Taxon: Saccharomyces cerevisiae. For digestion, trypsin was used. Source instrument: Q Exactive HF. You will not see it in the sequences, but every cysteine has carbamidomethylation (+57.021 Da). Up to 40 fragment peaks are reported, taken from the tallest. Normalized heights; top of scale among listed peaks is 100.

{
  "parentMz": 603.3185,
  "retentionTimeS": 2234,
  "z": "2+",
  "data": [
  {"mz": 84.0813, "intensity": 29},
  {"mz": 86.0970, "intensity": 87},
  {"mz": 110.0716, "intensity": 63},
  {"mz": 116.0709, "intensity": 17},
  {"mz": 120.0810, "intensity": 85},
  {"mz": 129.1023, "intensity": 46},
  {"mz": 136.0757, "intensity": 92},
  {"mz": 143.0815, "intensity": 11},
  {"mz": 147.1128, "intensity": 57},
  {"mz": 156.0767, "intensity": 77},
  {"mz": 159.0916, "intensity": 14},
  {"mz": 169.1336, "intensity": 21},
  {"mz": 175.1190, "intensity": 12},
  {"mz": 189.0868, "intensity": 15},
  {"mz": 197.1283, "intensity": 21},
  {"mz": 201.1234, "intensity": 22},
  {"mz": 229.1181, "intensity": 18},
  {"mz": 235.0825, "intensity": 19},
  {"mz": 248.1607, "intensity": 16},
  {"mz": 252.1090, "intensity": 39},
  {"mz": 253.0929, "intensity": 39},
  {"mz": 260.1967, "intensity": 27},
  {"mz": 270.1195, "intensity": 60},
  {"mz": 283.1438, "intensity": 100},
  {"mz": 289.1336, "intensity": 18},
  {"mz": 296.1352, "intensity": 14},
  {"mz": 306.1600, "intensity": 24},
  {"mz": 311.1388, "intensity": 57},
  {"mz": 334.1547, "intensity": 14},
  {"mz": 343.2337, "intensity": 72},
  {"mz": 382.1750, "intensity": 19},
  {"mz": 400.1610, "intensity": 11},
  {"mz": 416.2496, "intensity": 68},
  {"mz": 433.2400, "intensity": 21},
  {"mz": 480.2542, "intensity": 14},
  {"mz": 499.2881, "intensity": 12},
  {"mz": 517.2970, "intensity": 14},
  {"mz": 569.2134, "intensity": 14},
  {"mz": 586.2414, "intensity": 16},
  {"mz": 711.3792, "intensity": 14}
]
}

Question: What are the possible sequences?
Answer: FYAIGHTPATK - 0.99

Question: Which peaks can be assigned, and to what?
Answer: {"y1": 147.1128, "y2": 248.1607, "y4": 416.2496, "y5": 517.2970, "y7": 711.3792, "b2": 311.1388, "b3": 382.1750, "y1-H2O": 129.1023, "y5-H2O": 499.2881, "a2": 283.1438, "internal-GHT": 296.1352, "imm. K-NH3": 84.0813, "imm. L/I": 86.0970, "imm. H": 110.0716, "imm. F": 120.0810, "imm. Y": 136.0757}

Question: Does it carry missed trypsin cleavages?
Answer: No missed cleavages.

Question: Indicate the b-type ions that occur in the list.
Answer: b2 and b3.

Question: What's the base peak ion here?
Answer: Ion: a2. m/z: 283.1438. Corresponds to the first 2 residues (FY), charge 1+, minus CO.

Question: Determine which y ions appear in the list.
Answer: y1, y2, y4, y5 and y7.